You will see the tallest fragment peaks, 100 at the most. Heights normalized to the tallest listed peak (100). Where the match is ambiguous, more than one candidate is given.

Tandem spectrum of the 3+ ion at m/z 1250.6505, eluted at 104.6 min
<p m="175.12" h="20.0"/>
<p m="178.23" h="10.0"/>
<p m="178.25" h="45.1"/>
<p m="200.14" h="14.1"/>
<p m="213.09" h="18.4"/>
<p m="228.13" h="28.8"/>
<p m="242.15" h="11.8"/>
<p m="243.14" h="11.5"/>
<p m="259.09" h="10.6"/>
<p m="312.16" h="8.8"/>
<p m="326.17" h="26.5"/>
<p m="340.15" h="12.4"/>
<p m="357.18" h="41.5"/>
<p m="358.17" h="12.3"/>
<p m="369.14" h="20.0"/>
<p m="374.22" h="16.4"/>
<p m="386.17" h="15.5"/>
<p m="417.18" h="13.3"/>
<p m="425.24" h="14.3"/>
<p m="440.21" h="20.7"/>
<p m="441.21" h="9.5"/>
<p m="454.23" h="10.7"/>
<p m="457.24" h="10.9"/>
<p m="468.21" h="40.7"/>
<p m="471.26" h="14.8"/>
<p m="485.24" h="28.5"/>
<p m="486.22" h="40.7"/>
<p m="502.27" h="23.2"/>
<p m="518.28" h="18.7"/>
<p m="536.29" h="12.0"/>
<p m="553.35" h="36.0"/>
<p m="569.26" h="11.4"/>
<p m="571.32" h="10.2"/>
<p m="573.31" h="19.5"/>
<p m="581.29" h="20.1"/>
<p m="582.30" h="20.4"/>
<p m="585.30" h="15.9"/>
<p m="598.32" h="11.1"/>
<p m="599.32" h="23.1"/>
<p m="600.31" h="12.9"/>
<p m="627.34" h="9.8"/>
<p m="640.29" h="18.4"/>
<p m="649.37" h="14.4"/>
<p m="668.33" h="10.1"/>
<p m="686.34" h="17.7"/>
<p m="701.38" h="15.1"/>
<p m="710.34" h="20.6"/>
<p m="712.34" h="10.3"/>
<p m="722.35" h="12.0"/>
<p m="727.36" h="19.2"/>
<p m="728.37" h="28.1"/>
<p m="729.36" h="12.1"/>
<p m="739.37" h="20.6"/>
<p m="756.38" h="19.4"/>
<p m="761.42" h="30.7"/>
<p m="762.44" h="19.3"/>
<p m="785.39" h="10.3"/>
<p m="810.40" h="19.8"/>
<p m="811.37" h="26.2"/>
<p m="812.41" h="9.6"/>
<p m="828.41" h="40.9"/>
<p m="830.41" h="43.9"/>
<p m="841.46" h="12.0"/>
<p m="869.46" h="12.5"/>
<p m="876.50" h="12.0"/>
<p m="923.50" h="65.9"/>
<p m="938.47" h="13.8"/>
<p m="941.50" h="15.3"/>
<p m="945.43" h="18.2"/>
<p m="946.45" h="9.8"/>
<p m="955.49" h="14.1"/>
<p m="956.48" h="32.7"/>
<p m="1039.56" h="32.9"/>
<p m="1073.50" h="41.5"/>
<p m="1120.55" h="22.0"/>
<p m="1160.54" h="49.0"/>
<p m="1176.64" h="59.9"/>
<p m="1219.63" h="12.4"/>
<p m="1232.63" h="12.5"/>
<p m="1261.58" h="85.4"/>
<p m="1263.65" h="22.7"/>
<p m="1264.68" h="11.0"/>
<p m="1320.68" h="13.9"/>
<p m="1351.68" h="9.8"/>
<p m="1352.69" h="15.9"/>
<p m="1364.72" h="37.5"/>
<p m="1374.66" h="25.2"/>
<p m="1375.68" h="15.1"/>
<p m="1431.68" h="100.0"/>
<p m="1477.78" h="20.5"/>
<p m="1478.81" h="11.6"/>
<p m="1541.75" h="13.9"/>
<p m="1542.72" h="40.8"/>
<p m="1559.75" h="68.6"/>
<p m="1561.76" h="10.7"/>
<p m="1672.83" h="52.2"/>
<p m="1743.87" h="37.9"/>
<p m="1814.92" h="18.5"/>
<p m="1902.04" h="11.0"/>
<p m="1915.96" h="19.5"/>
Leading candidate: EGVHLILGGYPEVNELQPDLVITSPGVPSGEPPLAR (0.90)
Mods: none; Monoisotopic mass: 3748.9676 Da; Mass error: -10.1 ppm; Intensity explained: 17%; Backbone bonds with an ion: 13 of 35; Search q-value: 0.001; Order taken from the database: E1-L5, P11-V13, N14-Q17, P18-V21, I22-T23, P25-V27, P28-E31, P32-A35
Assignments:
923.50 → y9
1176.64 → y12
1364.72 → b13
553.35 → y5
1039.56 → b10
1263.65 → y13
1477.78 → y15
175.12 → y1
762.44 → b7
518.28 → b5-H2O
649.37 → b6
536.29 → b5
876.50 → b9
1902.04 → y19

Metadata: Sample species: Moorella thermoacetica ATCC 39073. For digestion, trypsin was used. The peptide ions were fragmented by HCD; the mass spectrometer was Orbitrap Fusion Lumos.